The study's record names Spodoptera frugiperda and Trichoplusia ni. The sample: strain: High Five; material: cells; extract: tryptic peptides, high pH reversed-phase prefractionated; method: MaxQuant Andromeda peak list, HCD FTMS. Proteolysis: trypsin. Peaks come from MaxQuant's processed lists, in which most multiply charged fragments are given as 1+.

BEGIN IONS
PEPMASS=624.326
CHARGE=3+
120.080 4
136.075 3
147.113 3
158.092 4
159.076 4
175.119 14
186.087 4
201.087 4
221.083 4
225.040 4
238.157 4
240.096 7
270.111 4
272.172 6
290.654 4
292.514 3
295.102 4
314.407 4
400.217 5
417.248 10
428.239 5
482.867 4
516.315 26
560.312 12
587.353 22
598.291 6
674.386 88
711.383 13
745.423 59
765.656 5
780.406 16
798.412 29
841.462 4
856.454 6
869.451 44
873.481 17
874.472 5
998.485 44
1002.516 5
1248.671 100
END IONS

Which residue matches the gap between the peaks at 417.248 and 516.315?
Peak-to-peak difference 99.067; matches valine (V), residue mass 99.068.

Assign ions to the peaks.
674.386 is y(6), 745.423 is y(7), 869.451 is b(8), 998.485 is b(9), 798.412 is b(7), 516.315 is y(4), 587.353 is y(5), 873.481 is y(8), 780.406 is b(7)-H2O, 175.119 is y(1), 711.383 is b(6), 417.248 is y(3), 856.454 is y(8)-NH3, 598.291 is b(5), 428.239 is y(8)-H2O^2, 400.217 is y(3)-NH3, 1002.516 is y(9), 159.076 is int. SA, 158.092 is y(1)-NH3, 201.087 is int. AE

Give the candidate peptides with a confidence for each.
1. ENRPTLSAEQASAVLER, near certain

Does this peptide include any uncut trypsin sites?
None present.

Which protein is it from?
Serine hydrolase-like protein 2 (LOC113492368, A0A7E5VBN5, Trichoplusia ni), residues 178 to 194.

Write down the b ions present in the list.
b5, b6, b7, b8 and b9.